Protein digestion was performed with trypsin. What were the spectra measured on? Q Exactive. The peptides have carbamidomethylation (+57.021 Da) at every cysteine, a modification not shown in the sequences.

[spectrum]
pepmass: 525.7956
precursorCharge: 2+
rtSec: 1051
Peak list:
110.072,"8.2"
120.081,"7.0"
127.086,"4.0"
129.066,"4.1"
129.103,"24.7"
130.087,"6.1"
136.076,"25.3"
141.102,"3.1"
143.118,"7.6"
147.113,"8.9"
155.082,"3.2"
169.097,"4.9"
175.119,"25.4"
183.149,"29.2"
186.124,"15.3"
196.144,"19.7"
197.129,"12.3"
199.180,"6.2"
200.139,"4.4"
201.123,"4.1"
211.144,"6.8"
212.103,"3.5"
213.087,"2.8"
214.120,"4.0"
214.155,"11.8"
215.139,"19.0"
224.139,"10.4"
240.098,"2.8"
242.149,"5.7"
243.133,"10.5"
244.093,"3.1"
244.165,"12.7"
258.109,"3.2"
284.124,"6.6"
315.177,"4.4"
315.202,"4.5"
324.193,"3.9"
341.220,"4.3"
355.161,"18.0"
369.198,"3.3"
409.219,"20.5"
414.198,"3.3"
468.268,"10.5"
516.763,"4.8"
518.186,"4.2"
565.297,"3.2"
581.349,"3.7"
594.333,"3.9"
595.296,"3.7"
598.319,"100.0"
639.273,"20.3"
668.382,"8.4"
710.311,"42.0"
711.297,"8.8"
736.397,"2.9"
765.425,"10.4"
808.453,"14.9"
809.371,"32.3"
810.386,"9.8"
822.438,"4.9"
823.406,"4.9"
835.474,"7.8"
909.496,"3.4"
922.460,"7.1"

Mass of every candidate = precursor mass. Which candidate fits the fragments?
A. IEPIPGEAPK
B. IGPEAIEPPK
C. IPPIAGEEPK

The answer is A. Matches among the b and y ions: 6 for A, 3 for B and 3 for C.

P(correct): 99%
Assigned peaks: 598.319 (y6); 129.103 (y1-H2O); 215.139 (a2); 355.161 (PGEA internal); 808.453 (y8); 244.165 (y2); 243.133 (b2); 147.113 (y1); 284.124 (PGE internal); 130.087 (y1-NH3); 315.202 (y3); 258.109 (GEA internal); 565.297 (PIPGEA internal); 240.098 (GEA-H2O internal)
Likely also present: QLVADDYAR, 2+, precursor 525.77. Ions: 175.119 (y1); 242.149 (b2); 341.220 (b3); 409.219 (y3); 639.273 (y5); 710.311 (y6); 922.460 (y8)